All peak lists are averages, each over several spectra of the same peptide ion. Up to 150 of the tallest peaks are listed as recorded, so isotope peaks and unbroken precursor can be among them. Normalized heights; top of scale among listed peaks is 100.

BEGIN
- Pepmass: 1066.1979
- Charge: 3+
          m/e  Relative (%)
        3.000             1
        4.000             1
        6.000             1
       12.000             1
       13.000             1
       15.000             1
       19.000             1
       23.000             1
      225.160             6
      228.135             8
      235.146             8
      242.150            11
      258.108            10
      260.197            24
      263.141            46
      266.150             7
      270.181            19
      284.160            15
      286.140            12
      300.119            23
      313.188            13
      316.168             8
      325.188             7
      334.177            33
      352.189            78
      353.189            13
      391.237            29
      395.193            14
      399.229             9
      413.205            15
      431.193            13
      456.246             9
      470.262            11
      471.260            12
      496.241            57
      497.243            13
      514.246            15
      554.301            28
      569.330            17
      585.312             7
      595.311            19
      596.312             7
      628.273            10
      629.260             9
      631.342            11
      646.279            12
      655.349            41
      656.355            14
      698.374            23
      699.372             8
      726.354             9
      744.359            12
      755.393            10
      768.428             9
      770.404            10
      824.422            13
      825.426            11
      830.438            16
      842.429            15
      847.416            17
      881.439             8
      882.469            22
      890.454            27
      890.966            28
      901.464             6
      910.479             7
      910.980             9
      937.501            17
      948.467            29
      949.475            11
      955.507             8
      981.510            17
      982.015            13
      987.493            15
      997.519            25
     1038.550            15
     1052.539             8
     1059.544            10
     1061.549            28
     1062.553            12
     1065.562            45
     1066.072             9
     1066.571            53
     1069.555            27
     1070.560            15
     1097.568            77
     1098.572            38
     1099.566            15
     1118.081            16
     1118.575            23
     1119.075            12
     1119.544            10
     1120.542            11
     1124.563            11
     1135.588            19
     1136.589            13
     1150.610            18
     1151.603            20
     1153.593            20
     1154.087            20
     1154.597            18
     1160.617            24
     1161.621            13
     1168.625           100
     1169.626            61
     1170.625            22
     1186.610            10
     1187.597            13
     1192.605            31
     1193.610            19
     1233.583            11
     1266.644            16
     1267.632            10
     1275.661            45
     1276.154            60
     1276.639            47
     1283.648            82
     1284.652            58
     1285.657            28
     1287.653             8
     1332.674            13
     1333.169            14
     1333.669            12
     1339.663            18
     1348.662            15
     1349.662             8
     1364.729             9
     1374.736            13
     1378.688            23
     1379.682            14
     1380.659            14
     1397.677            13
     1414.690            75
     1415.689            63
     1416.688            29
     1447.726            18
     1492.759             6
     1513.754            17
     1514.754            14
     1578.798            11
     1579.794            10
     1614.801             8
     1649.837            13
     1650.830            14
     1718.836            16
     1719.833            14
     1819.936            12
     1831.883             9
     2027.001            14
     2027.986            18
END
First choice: AVVEGLEGSLNVPVSETVMWTN(+0.98)N(+0.98)ITYMLK, likely / AVVEGLEGSLN(+0.98)VPVSETVMWTN(+0.98)NITYMLK, long shot
Protein: Ferrienterobactin receptor (fepA, P05825)
Location: 583-611
Assignments for the first candidate:
260.197,y2
266.150,int. PVS-H2O
270.181,b3
284.160,int. PVS
286.140,int. VEG
391.237,y3
399.229,b4
413.205,int. PVSE
456.246,b5
514.246,int. PVSET
554.301,y4
569.330,b6
655.349,y5
656.355,y5 iso1
698.374,b7
699.372,b7 iso1
755.393,b8
768.428,y6
824.422,b9-H2O
825.426,b9-H2O iso1
842.429,b9
937.501,b10-H2O
955.507,b10
1052.539,b11-NH3
1069.555,b11
1070.560,b11 iso1
1150.610,b12-H2O
1151.603,b12-NH3
1168.625,b12
1169.626,b12 iso1
1170.625,b12 iso2
1364.729,b14
1513.754,y27²⁺

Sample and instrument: This one is from Escherichia coli. Fragmentation by HCD.